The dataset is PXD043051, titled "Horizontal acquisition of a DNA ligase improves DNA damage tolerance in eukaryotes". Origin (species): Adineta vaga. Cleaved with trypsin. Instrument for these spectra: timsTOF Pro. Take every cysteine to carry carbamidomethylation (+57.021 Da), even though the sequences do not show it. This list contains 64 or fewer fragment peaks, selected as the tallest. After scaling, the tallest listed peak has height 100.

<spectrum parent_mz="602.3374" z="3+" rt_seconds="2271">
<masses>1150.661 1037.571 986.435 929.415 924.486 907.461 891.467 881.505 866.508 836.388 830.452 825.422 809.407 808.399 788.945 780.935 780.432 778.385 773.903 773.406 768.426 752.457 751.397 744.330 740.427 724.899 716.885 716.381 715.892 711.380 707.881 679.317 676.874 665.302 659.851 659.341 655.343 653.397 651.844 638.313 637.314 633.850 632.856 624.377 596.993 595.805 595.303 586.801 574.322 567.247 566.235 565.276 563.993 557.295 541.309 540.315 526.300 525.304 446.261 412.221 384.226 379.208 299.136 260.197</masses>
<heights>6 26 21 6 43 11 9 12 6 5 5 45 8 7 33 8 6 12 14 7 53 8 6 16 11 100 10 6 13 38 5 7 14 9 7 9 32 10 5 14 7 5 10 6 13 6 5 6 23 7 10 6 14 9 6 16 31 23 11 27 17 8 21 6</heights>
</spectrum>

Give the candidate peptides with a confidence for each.
DIKPSNILVNHQGEIK, 99%

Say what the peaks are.
y2 (260.197), int. PSN (299.136), int. PSNI (412.221), y4 (446.261), int. PSNIL (525.304), y14 3+ (526.300), y5-NH3 (557.295), y15 3+ (563.993), y5 (574.322), int. PSNILV (624.377), y11 2+ (632.856), b6-NH3 (638.313), b6 (655.343), y6 (711.380), y13-H2O 2+ (715.892), y13-NH3 2+ (716.381), y13-NH3 2+ M+1 (716.885), y13 2+ (724.899), a7 (740.427), b7-NH3 (751.397), b7 (768.426), b14 2+ (773.406), y14-NH3 2+ (780.432), y14-NH3 2+ M+1 (780.935), y14 2+ (788.945), y7-NH3 (808.399), y7 (825.422), b8 (881.505), y8-NH3 (907.461), y8 (924.486), y9 (1037.571), y10 (1150.661)
Another precursor seems to contribute: AFGGQSYDFGR, charge 2, m/z 602.77; its peaks: y3 (379.208), y6 (744.330), y8 (929.415), y9 (986.435)